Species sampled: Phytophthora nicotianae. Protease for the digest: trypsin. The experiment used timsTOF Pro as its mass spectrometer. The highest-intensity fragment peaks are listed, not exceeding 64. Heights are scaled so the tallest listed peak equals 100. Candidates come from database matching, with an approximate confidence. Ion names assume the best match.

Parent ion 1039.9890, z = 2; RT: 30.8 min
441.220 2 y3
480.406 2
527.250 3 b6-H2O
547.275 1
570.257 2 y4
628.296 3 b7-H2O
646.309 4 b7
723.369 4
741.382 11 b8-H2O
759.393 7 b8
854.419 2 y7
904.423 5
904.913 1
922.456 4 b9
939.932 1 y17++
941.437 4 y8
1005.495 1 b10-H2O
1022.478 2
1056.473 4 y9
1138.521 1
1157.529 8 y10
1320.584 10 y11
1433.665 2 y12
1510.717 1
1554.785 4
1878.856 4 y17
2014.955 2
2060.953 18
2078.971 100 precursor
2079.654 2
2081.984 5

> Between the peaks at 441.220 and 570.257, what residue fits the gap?
Gap 129.037: glutamate (E), residue mass 129.043.

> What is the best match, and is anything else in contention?
SIASDATLYTDSNGLEFM(+15.99)K
Confidence: almost certain, 99%